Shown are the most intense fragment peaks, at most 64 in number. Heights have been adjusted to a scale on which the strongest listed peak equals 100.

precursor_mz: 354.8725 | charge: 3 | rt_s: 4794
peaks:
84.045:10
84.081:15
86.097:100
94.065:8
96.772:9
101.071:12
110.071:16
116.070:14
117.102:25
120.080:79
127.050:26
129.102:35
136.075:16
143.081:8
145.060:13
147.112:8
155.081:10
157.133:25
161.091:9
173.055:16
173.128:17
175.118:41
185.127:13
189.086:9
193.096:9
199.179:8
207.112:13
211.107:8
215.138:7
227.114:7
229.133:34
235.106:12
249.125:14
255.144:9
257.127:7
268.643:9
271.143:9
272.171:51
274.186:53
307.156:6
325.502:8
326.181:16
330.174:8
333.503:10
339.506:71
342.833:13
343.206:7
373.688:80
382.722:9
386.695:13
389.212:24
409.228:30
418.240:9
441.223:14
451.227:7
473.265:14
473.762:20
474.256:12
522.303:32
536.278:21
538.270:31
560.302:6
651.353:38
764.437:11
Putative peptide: VQALLEHPR
How sure: high
PTMs: none | Calculated monoisotopic mass: 1061.5982 Da | Backbone bonds with an ion: 7 of 8 | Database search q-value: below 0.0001 | Order not fixed by the main ion series: V1-Q2
Explained peaks:
m/z 84.045: imm(E-H2O)
m/z 86.097: imm(L/I)
m/z 101.071: imm(Q)
m/z 110.071: imm(H)
m/z 175.118: y1
m/z 211.107: b2-NH3
m/z 255.144: y2-NH3
m/z 272.171: y2
m/z 326.181: y5++
m/z 382.722: y6++
m/z 409.228: y3
m/z 418.240: y7++
m/z 473.265: y8-H2O++
m/z 538.270: y4
m/z 651.353: y5
m/z 764.437: y6

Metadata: Recorded for this sample: organism: Synechococcus; treatment: cyanophage infection. The peptides result from digestion with trypsin. The fragmentation method was HCD, and the measurements were made on Q Exactive.